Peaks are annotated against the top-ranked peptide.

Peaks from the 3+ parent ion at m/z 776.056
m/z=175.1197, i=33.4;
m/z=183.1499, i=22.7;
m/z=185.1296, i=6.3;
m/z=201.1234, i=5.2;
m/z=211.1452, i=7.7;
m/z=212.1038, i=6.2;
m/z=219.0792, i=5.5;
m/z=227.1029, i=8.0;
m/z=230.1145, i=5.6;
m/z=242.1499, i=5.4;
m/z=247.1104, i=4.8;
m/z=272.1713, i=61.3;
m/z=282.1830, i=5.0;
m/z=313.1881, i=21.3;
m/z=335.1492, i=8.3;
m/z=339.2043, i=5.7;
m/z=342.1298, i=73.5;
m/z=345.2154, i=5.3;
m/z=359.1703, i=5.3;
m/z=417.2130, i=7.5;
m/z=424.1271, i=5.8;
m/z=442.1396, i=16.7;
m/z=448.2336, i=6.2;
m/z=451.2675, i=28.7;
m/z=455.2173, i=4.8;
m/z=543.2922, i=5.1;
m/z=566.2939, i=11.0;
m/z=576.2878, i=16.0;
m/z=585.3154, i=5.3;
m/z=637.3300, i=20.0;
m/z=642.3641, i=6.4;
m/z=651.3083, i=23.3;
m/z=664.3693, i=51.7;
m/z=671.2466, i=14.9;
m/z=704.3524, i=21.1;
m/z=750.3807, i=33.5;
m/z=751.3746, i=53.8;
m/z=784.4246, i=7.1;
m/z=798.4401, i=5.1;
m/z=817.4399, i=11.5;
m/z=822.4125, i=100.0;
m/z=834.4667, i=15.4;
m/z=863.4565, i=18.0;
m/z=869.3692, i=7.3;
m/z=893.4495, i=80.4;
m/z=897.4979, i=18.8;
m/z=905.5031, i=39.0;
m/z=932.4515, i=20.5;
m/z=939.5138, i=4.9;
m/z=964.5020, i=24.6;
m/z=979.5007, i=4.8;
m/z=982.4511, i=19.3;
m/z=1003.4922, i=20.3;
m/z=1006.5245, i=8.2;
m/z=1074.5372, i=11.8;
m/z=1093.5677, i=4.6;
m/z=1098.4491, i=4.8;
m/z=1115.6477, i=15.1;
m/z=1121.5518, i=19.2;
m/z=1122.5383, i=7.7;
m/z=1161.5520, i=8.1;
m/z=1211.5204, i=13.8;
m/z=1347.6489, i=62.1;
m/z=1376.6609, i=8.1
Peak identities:
175.1197  y1
451.2675  y3
566.2939  y4
637.3300  y5
751.3746  y6
822.4125  y7
893.4495  y8
1006.5245  y9
1121.5518  y10
1347.6489  y12
185.1296  b2
313.1881  b3
979.5007  b9
543.2922  b5-H2O
642.3641  b6-H2O
342.1298  int(PED)
455.2173  int(PEDL)
Proposed peptides:
  AIQFTVM[Oxidation]ATPEDLAANADYIR (probable)
Theoretical neutral mass: 2325.1311 Da | Cleavages seen: 12 of 20

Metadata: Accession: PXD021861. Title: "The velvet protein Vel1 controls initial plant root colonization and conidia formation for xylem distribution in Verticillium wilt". Taxonomy: Verticillium dahliae JR2. Sample conditions: strain: JR2; material: mycelium; medium: potato dextrose medium; time: 72 h growth; extract: GFP-Trap affinity pull-down. The peptides result from digestion with trypsin. MS instrument: Q Exactive HF. Peaks come from MaxQuant's processed lists, in which most multiply charged fragments are given as 1+.